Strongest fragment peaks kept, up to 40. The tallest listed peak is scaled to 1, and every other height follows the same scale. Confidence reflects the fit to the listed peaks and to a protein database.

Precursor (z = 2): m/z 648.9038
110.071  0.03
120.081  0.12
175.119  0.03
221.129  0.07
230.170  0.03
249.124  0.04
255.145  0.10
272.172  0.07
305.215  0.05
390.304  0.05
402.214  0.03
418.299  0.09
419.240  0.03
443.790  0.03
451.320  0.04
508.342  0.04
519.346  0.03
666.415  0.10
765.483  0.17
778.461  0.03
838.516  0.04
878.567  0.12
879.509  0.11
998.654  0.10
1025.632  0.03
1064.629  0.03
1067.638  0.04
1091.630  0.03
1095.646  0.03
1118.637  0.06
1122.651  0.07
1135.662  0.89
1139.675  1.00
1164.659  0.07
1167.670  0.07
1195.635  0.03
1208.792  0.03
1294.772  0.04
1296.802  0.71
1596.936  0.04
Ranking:
* (tmtpro)-ITFVLFPR | 0.99
Modifications: a TMTpro tag on the N-terminus; Chemical formula: C58[13C]7H102N12[15N]2O13; Precursor mass error: +0.3 ppm; Matched intensity: 39%; Cleavages seen: 7 of 7; From protein: Actin-related protein 2/3 complex subunit 2 (Arpc2, P85970); Precursor neutral mass: 1295.793 Da; Specificity: one end was not made by the enzyme; Stretches of unproven order: none
Fragment assignments: 120.081 [imm(F)], 175.119 [y1], 255.145 [y2-NH3], 272.172 [y2], 305.215 [tag ion], 390.304 [a1], 402.214 [y3-NH3], 418.299 [b1], 419.240 [y3], 519.346 [b2], 666.415 [b3], 765.483 [b4], 778.461 [y6], 878.567 [b5], 879.509 [y7], 1025.632 [b6], 1296.802 [precursor]

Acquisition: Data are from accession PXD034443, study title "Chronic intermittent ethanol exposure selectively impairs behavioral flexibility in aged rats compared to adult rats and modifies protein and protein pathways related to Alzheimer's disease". In terms of species, the sample is from Rattus norvegicus. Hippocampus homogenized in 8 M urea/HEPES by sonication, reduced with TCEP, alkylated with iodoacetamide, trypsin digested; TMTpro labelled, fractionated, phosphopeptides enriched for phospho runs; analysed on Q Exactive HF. Sample details: material: hippocampus; time: aged (70 weeks old at start); tmt mix: ethanol gavage and water gavage rats; fraction: 7. The proteins had been digested by trypsin. Acquisition instrument: Q Exactive HF.